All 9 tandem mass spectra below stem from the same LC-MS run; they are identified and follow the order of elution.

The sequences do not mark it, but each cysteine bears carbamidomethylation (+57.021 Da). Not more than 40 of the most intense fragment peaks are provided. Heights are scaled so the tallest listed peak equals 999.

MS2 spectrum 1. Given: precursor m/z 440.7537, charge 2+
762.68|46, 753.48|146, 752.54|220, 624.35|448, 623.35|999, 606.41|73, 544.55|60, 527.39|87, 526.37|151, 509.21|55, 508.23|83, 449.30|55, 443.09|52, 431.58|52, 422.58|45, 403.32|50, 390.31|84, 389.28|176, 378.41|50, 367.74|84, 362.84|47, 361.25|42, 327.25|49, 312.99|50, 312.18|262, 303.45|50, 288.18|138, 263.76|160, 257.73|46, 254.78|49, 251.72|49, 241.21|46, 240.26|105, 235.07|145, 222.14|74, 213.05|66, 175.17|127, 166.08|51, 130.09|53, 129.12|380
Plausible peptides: {"KEPHTLR": "very high, 99%"}
Marked peaks:
m/z 175.17: y1
m/z 240.26: b2-H2O
m/z 263.76: y4^2
m/z 288.18: y2
m/z 312.18: y5^2
m/z 327.25: a3
m/z 367.74: y6-H2O^2
m/z 389.28: y3
m/z 526.37: y4
m/z 606.41: y5-NH3
m/z 623.35: y5
m/z 624.35: y5 iso1
m/z 752.54: y6

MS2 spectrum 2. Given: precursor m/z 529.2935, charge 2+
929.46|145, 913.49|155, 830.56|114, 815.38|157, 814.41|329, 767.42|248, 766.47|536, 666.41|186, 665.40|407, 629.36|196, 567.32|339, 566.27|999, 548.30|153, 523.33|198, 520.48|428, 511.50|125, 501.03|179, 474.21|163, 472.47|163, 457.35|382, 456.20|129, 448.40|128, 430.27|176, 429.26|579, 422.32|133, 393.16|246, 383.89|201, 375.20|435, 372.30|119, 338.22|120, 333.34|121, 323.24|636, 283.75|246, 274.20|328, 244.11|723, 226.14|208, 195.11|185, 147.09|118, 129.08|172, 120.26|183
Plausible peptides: {"GSFTVHGKPK": "very high, 99%"}
Marked peaks:
m/z 129.08: y1-H2O
m/z 147.09: y1
m/z 226.14: y2-H2O
m/z 244.11: y2
m/z 274.20: b3-H2O
m/z 283.75: y5^2
m/z 333.34: y6^2
m/z 372.30: y3
m/z 375.20: b4-H2O
m/z 383.89: y7^2
m/z 393.16: b4
m/z 429.26: y4
m/z 430.27: y4 iso1
m/z 448.40: y8-H2O^2
m/z 456.20: b9^2
m/z 457.35: y8^2
m/z 474.21: b5-H2O
m/z 501.03: y9^2
m/z 520.48: p-H2O^2
m/z 548.30: y5-H2O
m/z 566.27: y5
m/z 567.32: y5 iso1
m/z 629.36: b6
m/z 665.40: y6
m/z 666.41: y6 iso1
m/z 766.47: y7
m/z 767.42: y7 iso1
m/z 814.41: b8
m/z 815.38: b8 iso1
m/z 913.49: y8

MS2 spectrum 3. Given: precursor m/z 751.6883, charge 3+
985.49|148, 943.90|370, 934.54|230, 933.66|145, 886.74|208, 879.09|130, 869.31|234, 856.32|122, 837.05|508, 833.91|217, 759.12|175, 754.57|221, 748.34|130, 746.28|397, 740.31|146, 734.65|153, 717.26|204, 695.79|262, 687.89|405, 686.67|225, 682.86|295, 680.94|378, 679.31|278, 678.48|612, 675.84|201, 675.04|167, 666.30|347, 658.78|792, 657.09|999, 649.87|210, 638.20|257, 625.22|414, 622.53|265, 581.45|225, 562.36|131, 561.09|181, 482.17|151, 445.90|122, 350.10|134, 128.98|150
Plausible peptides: {"DNHDVGDDRVVGSENGAQLQK": "high, 90%"}
Marked peaks:
m/z 350.10: b3-NH3
m/z 482.17: b4
m/z 562.36: b10^2
m/z 638.20: b6
m/z 675.04: b13-H2O^2
m/z 748.34: b14^2
m/z 833.91: b16^2
m/z 837.05: y16^2
m/z 869.31: b17^2 or y8-H2O
m/z 886.74: y17^2
m/z 933.66: b18^2
m/z 943.90: y18^2

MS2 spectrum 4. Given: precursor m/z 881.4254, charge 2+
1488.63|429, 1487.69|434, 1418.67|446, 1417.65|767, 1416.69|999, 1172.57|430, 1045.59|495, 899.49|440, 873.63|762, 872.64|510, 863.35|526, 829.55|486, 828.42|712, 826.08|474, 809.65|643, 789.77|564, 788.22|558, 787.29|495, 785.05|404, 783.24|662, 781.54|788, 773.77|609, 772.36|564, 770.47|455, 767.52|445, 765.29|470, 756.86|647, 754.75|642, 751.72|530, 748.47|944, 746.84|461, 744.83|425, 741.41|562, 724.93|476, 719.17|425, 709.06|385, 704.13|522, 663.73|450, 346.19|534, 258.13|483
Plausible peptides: {"AEAGRFPVAGSEEDAQK": "high, 90%"}
Marked peaks:
m/z 346.19: y3
m/z 719.17: y6
m/z 781.54: y15^2
m/z 828.42: b8
m/z 829.55: b8 iso1
m/z 863.35: y8
m/z 872.64: p-H2O^2
m/z 899.49: b9
m/z 1172.57: b12
m/z 1416.69: b14
m/z 1417.65: b14 iso1
m/z 1487.69: b15
m/z 1488.63: b15 iso1

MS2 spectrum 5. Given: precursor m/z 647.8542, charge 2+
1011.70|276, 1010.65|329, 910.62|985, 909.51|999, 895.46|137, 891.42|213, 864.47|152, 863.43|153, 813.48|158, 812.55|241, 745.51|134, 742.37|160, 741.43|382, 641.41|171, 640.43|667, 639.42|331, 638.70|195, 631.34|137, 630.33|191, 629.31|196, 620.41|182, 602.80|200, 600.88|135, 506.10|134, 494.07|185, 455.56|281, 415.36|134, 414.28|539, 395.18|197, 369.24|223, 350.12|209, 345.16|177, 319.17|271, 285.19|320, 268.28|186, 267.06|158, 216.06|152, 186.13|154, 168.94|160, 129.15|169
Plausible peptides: {"QGVTPATPEPAVK": "very high, 99%"}
Marked peaks:
m/z 129.15: y1-H2O
m/z 186.13: b2
m/z 268.28: b3-NH3
m/z 285.19: b3
m/z 369.24: b4-NH3
m/z 414.28: y4
m/z 415.36: y4 iso1
m/z 455.56: y9^2
m/z 506.10: y10^2
m/z 638.70: p-H2O^2
m/z 640.43: y6
m/z 641.41: y6 iso1
m/z 741.43: y7
m/z 742.37: y7 iso1
m/z 812.55: y8
m/z 813.48: y8 iso1
m/z 863.43: b9-H2O
m/z 909.51: y9
m/z 1010.65: y10

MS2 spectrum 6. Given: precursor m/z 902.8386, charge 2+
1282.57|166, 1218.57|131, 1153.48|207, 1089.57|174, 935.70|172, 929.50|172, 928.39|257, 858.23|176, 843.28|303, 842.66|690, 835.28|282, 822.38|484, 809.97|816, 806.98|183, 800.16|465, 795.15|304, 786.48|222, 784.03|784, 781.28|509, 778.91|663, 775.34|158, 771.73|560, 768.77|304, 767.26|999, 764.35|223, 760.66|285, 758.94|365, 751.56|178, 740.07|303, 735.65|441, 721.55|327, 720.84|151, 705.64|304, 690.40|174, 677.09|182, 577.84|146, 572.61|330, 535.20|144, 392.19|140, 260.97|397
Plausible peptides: {"EMMMECAM[+15.9949]DEGDLAR": "high, 90%"}
Marked peaks:
m/z 260.97: b2
m/z 392.19: b3
m/z 775.34: y7
m/z 1153.48: y10
m/z 1282.57: y11

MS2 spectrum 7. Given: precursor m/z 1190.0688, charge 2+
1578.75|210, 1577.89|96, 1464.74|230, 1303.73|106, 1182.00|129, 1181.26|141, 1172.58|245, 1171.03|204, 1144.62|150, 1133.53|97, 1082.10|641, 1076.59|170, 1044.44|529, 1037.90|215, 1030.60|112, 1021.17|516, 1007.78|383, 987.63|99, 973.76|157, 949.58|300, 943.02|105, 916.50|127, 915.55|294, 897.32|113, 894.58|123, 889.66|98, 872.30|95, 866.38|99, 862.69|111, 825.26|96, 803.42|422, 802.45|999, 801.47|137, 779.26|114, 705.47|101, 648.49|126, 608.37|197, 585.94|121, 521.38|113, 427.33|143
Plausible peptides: {"KGGALNVCFEGSEDLPGGAGTAGSK": "high, 90%"}
Marked peaks:
m/z 427.33: b5
m/z 648.49: y8
m/z 705.47: y9
m/z 802.45: y10
m/z 803.42: y10 iso1
m/z 915.55: y11
m/z 916.50: y11 iso1
m/z 1030.60: y12
m/z 1076.59: b10
m/z 1133.53: b11
m/z 1181.26: p-H2O^2
m/z 1303.73: y15
m/z 1464.74: b14
m/z 1577.89: b15

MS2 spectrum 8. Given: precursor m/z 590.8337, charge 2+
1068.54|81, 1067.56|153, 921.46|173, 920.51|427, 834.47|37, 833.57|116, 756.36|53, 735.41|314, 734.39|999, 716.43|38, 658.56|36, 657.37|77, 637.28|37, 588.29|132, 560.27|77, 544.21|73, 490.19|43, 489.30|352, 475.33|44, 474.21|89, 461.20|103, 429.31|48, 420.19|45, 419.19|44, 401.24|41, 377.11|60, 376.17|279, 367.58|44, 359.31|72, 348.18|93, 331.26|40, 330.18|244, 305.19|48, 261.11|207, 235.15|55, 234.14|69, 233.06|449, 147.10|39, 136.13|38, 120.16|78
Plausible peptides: {"IFSVPYDLVK": "very high, 99%"}
Marked peaks:
m/z 120.16: immonium F
m/z 136.13: immonium Y
m/z 147.10: y1
m/z 233.06: a2
m/z 261.11: b2
m/z 330.18: b3-H2O
m/z 348.18: b3
m/z 359.31: y3
m/z 419.19: a4
m/z 429.31: b4-H2O
m/z 461.20: y8^2
m/z 474.21: y4
m/z 544.21: b5
m/z 637.28: y5
m/z 716.43: y6-H2O
m/z 734.39: y6
m/z 735.41: y6 iso1
m/z 833.57: y7
m/z 834.47: y7 iso1
m/z 920.51: y8
m/z 921.46: y8 iso1
m/z 1067.56: y9
m/z 1068.54: y9 iso1

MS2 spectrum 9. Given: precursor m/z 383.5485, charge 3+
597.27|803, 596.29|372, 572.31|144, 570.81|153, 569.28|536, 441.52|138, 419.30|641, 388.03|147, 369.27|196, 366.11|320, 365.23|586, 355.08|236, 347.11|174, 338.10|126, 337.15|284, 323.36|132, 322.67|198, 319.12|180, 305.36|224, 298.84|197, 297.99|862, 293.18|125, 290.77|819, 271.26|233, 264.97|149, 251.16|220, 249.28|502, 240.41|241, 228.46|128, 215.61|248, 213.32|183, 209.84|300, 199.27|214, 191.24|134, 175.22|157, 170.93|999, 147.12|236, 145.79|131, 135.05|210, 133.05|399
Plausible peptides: {"LLALMGMPFR": "high, 90%"}
Marked peaks:
m/z 175.22: y1
m/z 199.27: a2
m/z 419.30: y3

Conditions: The sample derives from Arabidopsis thaliana. The study asks how CLE45 peptide signalling through the receptor kinase BAM3 regulates its downstream effector MAKR5 in Arabidopsis vascular development. MAKR5-GFP was immunoprecipitated from wild-type or bam3-2 backgrounds after mock or CLE45 treatment in three experiments (roots, seedlings, VISUAL-assay cotyledons). Interactors and MAKR5 phosphorylation were analysed by LC-MS/MS. Anti-GFP immunoprecipitation of MAKR5-GFP, SDS-PAGE, in-gel trypsin digestion (5 lane slices for shotgun, or MAKR5 band for phospho analysis); nano-LC C18 on an Orbitrap Fusion, DDA top speed, HCD, ion-trap MS2. Digested with trypsin. These spectra were measured on Orbitrap Fusion. Low-resolution MS/MS; allow 0.5 m/z on fragment masses.